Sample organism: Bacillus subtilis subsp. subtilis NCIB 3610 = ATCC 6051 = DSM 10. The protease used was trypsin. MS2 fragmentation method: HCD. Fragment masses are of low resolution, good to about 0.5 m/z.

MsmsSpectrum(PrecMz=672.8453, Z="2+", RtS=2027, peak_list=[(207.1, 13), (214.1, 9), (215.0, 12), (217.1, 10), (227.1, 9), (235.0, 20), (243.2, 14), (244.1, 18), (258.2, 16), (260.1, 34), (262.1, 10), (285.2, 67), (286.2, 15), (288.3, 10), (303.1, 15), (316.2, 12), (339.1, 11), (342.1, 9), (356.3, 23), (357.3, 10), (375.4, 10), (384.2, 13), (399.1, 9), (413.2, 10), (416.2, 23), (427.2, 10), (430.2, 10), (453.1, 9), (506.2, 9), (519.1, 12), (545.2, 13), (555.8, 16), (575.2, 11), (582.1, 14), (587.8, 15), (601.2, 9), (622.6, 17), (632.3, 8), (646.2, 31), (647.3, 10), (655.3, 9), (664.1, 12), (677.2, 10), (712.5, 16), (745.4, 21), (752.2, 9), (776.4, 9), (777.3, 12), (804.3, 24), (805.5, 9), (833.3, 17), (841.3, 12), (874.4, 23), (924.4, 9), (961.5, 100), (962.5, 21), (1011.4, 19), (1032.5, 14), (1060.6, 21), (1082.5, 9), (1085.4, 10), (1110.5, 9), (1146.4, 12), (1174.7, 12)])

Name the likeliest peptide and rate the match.
FSVGIEHAEDLK - 99%

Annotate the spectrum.
- y(2)+, 260.1
- y(5)+, 575.2
- y(6)+, 712.5
- y(9)+, 1011.4
- y(9)++, 506.2
- y(10)+, 1110.5
- y(10)++, 555.8
- b(2)+, 235.0
- b(10)+, 1085.4
- y(2)-NH3+, 243.2
- b(2)-H2O+, 217.1
- b(3)-H2O+, 316.2
- b(7)-H2O+, 752.2
- a(2)+, 207.1
- y(7)+ or b(8)+, 841.3
- p-H2O++, 664.1

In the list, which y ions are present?
y2, y5, y6, y9 and y10.

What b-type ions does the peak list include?
b2 and b10.

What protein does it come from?
Cystathionine gamma-synthase/O-acetylhomoserine (thiol)-lyase (metI, O31631), residues 344 to 355.